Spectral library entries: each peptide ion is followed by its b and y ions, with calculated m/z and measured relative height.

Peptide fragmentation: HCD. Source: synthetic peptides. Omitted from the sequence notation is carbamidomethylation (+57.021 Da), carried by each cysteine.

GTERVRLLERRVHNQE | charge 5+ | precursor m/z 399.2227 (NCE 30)
148.0604 100 y1
159.0764 17 b2
350.1985 38 b6++
404.2387 12 b10+++
456.2724 38 b11+++
489.2952 40 b12+++
527.8038 44 b9++
534.9815 36 b13+++
572.9958 68 b14+++

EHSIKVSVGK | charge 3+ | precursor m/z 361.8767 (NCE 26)
147.1128 19 y1
152.1050 1 y3++
195.6210 1 y4++
204.1343 63 y2
245.1552 9 y5++
267.1088 35 b2
298.1635 1 b5++
303.2027 22 y3
309.2027 12 y6++
347.6978 4 b6++
354.1408 17 b3
365.7447 4 y7++
390.2347 100 y4
409.2607 40 y8++
467.2249 8 b4
469.2587 11 b9++
477.7902 14 y9++
489.3031 46 y5
595.3198 6 b5
617.3981 23 y6
694.3882 1 b6
817.5142 1 y8

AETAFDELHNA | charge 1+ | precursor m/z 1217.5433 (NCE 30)
302.1347 10 b3
341.1568 100 y3
454.2408 22 y4
583.2834 18 y5
635.2672 8 b6
764.3098 18 b7
877.3938 24 b8
1014.4527 47 b9
1128.4956 19 b10

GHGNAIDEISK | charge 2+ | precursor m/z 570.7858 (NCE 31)
147.1128 25 y1
195.0876 100 b2
234.1448 48 y2
252.1091 18 b3
347.2289 14 y3
366.1520 8 b4
437.1891 9 b5
476.2715 18 y4
497.7331 2 b10++
542.2751 30 y10++
550.2732 11 b6
591.2985 15 y5
665.3002 11 b7
704.3825 10 y6
775.4196 9 y7
794.3428 23 b8
889.4625 18 y8
907.4268 13 b9
946.4840 78 y9
994.4589 4 b10

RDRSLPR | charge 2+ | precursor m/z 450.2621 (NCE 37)
175.1190 100 y1
272.1353 46 b2
272.1717 16 y2
314.6981 14 y5++
363.2063 37 b6++
372.2116 83 y6++
385.2558 12 y3
472.2878 37 y4
628.3889 11 y5
725.4053 15 b6
743.4158 12 y6

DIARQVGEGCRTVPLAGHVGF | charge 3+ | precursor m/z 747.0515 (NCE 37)
166.0863 5 y1
223.1077 5 y2
229.1183 3 b2
294.1505 2 y6++
300.1554 1 b3
322.1761 1 y3
435.2274 1 b8++
456.2565 3 b4
459.2350 2 y4
516.2565 1 y5
584.3151 1 b5
587.2936 1 y6
621.8040 3 b11++
672.3279 3 b12++
683.3835 2 b6
685.8535 1 y13++
721.8621 14 b13++
740.4050 1 b7
770.3884 2 b14++
797.4304 2 y8
826.9305 11 b15++
862.4490 16 b16++
869.4476 7 b8
890.9598 100 b17++
926.4690 1 b9
959.4893 7 b18++

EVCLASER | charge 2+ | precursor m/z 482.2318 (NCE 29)
175.1190 11 y1
229.1183 9 b2
288.1610 1 y5++
304.1616 5 y2
368.1763 20 y6++
389.1489 7 b3
391.1936 38 y3
417.7105 1 y7++
462.2307 100 y4
573.2701 1 b5
575.3148 60 y5
735.3454 82 y6
834.4138 1 y7

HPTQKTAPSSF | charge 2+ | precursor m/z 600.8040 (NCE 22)
235.1190 69 b2
253.1183 2 y2
431.2325 2 b8++
437.2031 28 y4
474.7485 7 b9++
508.2402 5 y5
518.2645 24 b10++
532.2745 100 y10++
737.3828 3 y7
764.4050 21 b7
865.4414 3 y8
948.4897 10 b9
966.4891 62 y9
1063.5419 32 y10

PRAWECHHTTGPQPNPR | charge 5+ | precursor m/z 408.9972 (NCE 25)
136.5895 4 y2++
175.1190 12 y1
242.1373 46 y4++
254.1611 2 b2
256.1424 2 b4++
272.1717 82 y2
320.6637 2 b5++
386.2146 19 y3
392.5103 3 b9+++
426.1928 3 b10+++
445.2000 100 b11+++
477.5509 14 b12+++
483.2674 100 y4
510.9004 7 y13+++
520.2371 10 b13+++
537.7380 8 b8++
588.2618 7 b9++
638.7856 7 b10++
640.3202 6 b5
667.2964 97 b11++
779.8521 3 b13++
937.4097 4 b7

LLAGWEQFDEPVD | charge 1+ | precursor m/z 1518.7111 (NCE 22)
330.1660 2 y3
541.3133 2 b5
670.3559 4 b6
798.4145 13 b7
849.3625 13 y7
945.4828 19 b8
978.4051 7 y8
1060.5098 22 b9
1189.5524 100 b10
1221.5059 6 y10
1286.6052 3 b11
1292.5430 8 y11
1385.6736 23 b12